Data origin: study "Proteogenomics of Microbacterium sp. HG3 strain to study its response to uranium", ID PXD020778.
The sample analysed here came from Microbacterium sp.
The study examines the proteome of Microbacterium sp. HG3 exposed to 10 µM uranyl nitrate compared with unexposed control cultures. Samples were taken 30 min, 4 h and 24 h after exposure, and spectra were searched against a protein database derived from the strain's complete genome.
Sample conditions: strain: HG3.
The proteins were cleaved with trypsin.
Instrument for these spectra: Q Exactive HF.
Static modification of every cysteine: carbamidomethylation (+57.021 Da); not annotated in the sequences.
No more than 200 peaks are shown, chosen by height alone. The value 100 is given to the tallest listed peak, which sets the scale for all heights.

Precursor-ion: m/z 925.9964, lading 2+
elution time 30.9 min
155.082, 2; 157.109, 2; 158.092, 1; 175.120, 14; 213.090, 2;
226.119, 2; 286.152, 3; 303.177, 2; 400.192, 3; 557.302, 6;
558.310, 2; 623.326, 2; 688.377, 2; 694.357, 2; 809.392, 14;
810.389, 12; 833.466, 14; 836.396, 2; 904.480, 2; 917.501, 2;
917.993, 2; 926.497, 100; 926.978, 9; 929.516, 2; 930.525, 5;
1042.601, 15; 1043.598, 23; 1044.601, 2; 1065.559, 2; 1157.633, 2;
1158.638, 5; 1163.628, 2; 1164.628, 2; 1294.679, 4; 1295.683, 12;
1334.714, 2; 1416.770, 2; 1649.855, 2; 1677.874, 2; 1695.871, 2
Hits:
  ADLTRHDIAAVGITNQR (more likely than not, 80%)
  ADITRHDIAAVGITNQR (less likely, 10%)
Neutral mass: 1849.978 Da
Peak identities, taking the likeliest candidate:
* 157.109 = y1-H2O
* 158.092 = y1-NH3
* 175.120 = y1
* 286.152 = y2-NH3
* 303.177 = y2
* 400.192 = y3-NH3
* 557.302 = b5
* 558.310 = b5 M+1
* 688.377 = y6
* 694.357 = b6
* 809.392 = b7
* 810.389 = b7 M+1
* 904.480 = b8-H2O
* 929.516 = y9
* 1042.601 = y10
* 1157.633 = y11
* 1163.628 = b11
* 1164.628 = b11 M+1
* 1294.679 = y12
* 1416.770 = b14-H2O